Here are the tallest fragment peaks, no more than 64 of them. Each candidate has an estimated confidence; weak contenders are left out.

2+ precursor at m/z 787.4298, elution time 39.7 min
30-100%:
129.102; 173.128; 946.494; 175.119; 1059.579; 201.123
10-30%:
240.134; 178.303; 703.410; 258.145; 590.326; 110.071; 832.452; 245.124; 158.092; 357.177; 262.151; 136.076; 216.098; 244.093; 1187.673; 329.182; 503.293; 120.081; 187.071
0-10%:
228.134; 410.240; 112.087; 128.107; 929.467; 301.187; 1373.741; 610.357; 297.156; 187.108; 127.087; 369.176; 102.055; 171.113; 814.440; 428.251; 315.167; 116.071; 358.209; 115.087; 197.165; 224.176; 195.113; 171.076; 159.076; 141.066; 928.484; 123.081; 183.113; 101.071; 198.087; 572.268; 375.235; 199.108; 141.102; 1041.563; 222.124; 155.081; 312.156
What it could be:
#1 SIGEKLNELSGAISR 99%
Mods: none
Formula: C66H116N20O24
Monoisotopic mass: 1572.8471 Da
Precursor mass error: -1.3 ppm
Intensity explained: 69%
Cleavages seen: 12 of 14
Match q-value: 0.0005
Taxon: Scylla paramamosain
Fragment assignments: 173.13 is a2+, 946.49 is y9+, 175.12 is y1+, 1059.58 is y10+, 201.12 is b2+, 240.13 is b3-H2O+, 703.41 is y7+, 258.15 is b3+, 590.33 is y6+, 832.45 is y8+, 245.12 is y2-NH3+, 158.09 is y1-NH3+, 357.18 is internal LNE, 262.15 is y2+, 216.10 is internal SGA, 244.09 is internal NE, 1187.67 is y11+, 329.18 is internal LSGA, 503.29 is y5+, 187.07 is internal GE, 228.13 is internal LN, 112.09 is R-NH3 immonium, 929.47 is y9-NH3+, 1373.74 is y13+, 610.36 is b6-H2O+, 297.16 is internal GEK-H2O, 369.18 is b4-H2O+, 102.06 is E immonium, 171.11 is internal IG, 814.44 is y8-H2O+, 428.25 is internal IGEK, 315.17 is internal GEK, 358.21 is y3-NH3+, 159.08 is internal GE-CO, 928.48 is y9-H2O+, 183.11 is b2-H2O+, 198.09 is internal SGA-H2O, 375.24 is y3+, 1041.56 is y10-H2O+

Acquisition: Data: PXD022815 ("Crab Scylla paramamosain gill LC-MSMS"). Sample: Scylla paramamosain. Protease for the digest: trypsin. Instrument: Orbitrap Fusion Lumos (fragmentation by HCD).